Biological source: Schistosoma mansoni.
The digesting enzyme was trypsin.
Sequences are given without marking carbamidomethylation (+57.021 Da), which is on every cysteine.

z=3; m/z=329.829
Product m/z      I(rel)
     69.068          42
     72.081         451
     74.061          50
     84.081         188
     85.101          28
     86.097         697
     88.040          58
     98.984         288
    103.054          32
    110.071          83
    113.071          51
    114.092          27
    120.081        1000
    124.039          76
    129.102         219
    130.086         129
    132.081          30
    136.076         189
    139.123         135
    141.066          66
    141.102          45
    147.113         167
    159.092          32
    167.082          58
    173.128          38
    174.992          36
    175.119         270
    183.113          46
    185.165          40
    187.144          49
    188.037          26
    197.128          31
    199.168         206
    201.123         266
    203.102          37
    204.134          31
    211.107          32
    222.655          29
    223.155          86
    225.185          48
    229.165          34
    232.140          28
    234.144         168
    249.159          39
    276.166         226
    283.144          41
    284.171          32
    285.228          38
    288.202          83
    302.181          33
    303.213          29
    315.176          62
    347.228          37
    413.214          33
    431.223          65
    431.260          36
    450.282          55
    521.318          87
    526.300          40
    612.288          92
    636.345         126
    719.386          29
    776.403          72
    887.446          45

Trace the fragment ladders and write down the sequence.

The precursor, m/z 329.829 with charge state 3+, has neutral mass 986.465 Da.

y ladder as read from the C-terminus, with water plus a proton (19.018) as the base:
y1 175.119: +156.101 = R
y2 303.213: +128.094 = K
y3 450.282: +147.069 = F
y4 521.318: +71.036 = A
y5 636.345: +115.027 = D
Last y -> MH+ (whole peptide): 351.13 = residues not identified by this step

So far the sequence reads (351.13 Da)DAFKR, with masses in place of the unread parts.

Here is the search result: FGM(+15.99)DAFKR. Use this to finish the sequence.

351.13 Da is FGM(+15.99), whose residues add up to 351.125.
Its calculated mass is 986.464 Da, and the precursor gives 986.465.

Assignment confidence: 99%
Peak labels:
m/z 84.081: K-17 immonium
m/z 88.040: D immonium
m/z 120.081: F immonium
m/z 175.119: y1
m/z 303.213: y2
m/z 450.282: y3
m/z 521.318: y4
m/z 636.345: y5
m/z 719.386: y6-64
m/z 776.403: y7-64